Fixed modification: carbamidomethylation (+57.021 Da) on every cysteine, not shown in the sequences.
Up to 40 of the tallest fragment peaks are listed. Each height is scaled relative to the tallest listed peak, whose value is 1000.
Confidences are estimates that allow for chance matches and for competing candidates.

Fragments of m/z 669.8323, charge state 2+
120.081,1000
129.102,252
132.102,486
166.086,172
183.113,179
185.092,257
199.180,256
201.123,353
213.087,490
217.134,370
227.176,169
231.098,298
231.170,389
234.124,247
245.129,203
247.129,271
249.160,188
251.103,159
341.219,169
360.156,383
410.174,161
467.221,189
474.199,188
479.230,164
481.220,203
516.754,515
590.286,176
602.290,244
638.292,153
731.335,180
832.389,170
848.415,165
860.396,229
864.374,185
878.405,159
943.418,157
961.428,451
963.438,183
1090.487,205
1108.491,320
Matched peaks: {"imm. F": 120.081, "y1+": 132.102, "internal PD-CO": 185.092, "internal PD": 213.087, "a2+": 217.134, "internal ET": 231.098, "y2+": 231.170, "b2+": 245.129, "b3+": 360.156, "internal PDFN": 474.199, "b8-H2O++": 481.220, "internal PDFNK": 602.290, "internal PDFNKE": 731.335, "b7-H2O+": 860.396, "b7+": 878.405, "b9-H2O+": 1090.487, "b9+": 1108.491}
Candidate: FPDFNKETEVL
How sure: confident, 99%
Calculated mass: 1337.6503 Da | Explained intensity: 52% | Bonds covered: 5 of 10 | Organism: Caenorhabditis elegans | Observed mass: 1337.650 Da

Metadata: The material is from Caenorhabditis elegans. Experimental condition: strain: syp-4::ha(ie29); gfp::cosa-1(meIs8); genotype: HA-tagged SYP-4, GFP-tagged COSA-1; material: meiotic nuclei from germline; time: young adult (48 hours after L1); medium: peptone-enriched nematode growth medium with E. coli OP50; treatment: bait: anti-HA antibody (SYP-4::HA); extract: anti-HA immunoprecipitation, in-gel digestion. The enzyme used for digestion was chymotrypsin.